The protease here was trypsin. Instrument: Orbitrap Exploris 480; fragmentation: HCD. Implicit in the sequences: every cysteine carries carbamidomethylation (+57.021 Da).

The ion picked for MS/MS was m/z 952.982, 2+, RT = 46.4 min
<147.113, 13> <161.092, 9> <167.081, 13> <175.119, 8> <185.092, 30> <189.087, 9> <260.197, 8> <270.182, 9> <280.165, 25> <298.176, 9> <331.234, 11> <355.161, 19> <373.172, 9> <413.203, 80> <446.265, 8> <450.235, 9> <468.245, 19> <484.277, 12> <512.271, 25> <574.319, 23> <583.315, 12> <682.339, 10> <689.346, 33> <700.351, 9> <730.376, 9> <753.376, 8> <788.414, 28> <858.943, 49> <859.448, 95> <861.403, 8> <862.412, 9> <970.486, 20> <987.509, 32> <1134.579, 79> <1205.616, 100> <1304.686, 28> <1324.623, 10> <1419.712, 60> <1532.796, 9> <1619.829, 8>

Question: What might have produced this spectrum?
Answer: TSPSIDVAFQAVDQDALK [99%]

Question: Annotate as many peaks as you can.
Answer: 147.113 y1 | 260.197 y2 | 331.234 y3 | 446.265 y4 | 574.319 y5 | 689.346 y6 | 788.414 y7 | 859.448 y8 | 987.509 y9 | 1134.579 y10 | 1205.616 y11 | 1304.686 y12 | 1419.712 y13 | 1532.796 y14 | 1619.829 y15 | 858.943 y16++ | 189.087 b2 | 373.172 b4 | 700.351 b7 | 970.486 y9-NH3 | 355.161 b4-H2O | 468.245 b5-H2O | 682.339 b7-H2O | 753.376 b8-H2O | 161.092 a2 | 167.081 internal SP-H2O | 185.092 internal SP | 280.165 internal PSI-H2O | 298.176 internal PSI | 413.203 internal PSID | 512.271 internal PSIDV